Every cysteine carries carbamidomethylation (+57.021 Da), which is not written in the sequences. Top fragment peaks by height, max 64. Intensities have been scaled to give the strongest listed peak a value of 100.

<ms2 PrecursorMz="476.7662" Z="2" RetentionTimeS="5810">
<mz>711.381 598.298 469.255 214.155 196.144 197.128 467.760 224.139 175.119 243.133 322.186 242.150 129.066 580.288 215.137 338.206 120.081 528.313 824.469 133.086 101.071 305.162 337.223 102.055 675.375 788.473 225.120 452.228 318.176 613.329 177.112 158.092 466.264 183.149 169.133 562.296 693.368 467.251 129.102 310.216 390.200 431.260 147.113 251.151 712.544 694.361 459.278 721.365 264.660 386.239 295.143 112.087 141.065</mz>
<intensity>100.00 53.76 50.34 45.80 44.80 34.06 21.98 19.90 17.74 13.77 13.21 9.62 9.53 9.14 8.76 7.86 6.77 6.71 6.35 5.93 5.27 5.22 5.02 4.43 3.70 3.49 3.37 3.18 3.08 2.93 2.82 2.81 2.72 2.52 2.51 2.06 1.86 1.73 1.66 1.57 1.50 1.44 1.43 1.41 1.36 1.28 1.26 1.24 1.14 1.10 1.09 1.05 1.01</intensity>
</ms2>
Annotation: 175.119 y1 +R; 322.186 y2 +F; 469.255 y3 +F; 598.298 y4 +E; 711.381 y5 +L; 824.469 y6 +I; 242.150 b2 +QI; 158.092 y1-NH3; 305.162 y2-NH3; 452.228 y3-NH3; 580.288 y4-H2O; 693.368 y5-H2O; 694.361 y5-NH3; 224.139 b2-H2O; 337.223 b3-H2O; 338.206 b3-NH3; 466.264 b4-H2O; 467.251 b4-NH3; 613.329 b5-H2O; 101.071 a1; 214.155 a2; 467.760 precursor-H2O++; 215.137 int LE-CO; 243.133 int LE; 295.143 int FF; 390.200 int LEF; 102.055 imm E; 112.087 imm R-NH3; 120.081 imm F
Ranking:
1. QILEFFR, 0.99
Formula: C46H69N11O11 | Explained intensity: 75% | Cleavages seen: 6 of 6 | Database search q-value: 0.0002 | Observed mass: 951.518 Da
Further peaks fit a co-eluting peptide: LHPDVLLLPIGNK (3+), giving 147.113 y1; 251.151 b2; 318.176 y3; 431.260 y4; 528.313 y5; 562.296 b5

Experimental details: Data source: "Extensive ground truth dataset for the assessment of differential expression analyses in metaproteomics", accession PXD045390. Digestion was done with trypsin. Mass spectrometer Orbitrap Exploris 480, fragmentation HCD.